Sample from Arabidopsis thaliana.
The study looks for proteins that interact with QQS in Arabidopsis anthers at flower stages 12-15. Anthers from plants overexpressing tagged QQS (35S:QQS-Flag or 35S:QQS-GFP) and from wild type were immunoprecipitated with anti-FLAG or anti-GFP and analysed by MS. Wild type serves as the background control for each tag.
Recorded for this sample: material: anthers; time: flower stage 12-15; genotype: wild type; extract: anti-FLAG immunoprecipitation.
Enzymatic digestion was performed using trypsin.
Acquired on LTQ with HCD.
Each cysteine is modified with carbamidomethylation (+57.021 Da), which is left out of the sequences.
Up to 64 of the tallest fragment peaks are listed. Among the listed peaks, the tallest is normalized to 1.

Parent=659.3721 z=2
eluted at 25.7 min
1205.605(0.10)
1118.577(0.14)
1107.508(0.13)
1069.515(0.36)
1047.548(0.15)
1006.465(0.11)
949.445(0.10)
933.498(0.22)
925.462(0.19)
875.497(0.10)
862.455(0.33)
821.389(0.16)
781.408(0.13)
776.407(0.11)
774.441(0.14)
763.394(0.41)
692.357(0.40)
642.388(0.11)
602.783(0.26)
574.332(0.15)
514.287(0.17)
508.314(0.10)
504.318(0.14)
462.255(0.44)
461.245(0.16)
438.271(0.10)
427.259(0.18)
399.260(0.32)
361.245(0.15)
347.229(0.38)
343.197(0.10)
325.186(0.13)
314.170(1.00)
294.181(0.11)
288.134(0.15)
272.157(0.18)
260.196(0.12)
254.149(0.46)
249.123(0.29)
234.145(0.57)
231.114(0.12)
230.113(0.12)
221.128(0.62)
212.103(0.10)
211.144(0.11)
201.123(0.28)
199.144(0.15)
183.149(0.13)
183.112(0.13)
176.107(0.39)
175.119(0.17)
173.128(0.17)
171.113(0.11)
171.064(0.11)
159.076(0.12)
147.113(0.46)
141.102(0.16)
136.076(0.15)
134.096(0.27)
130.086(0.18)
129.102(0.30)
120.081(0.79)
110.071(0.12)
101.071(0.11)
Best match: GTILAVAGGSSASVK (99%)
PTMs: none | Formula: C56H100N16O20 | Share of listed intensity explained: 22% | Bond coverage: 7 of 14 | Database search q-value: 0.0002 | Species: Arabidopsis thaliana | Neutral mass: 1316.730 Da
Assignments:
mz,ion
129.102,y_1-H2O
130.086,y_1-NH3
147.113,y_1
159.076,b_2
254.149,b_3-H2O
272.157,b_3
438.271,b_5-H2O
692.357,y_8
763.394,y_9
862.455,y_10
933.498,y_11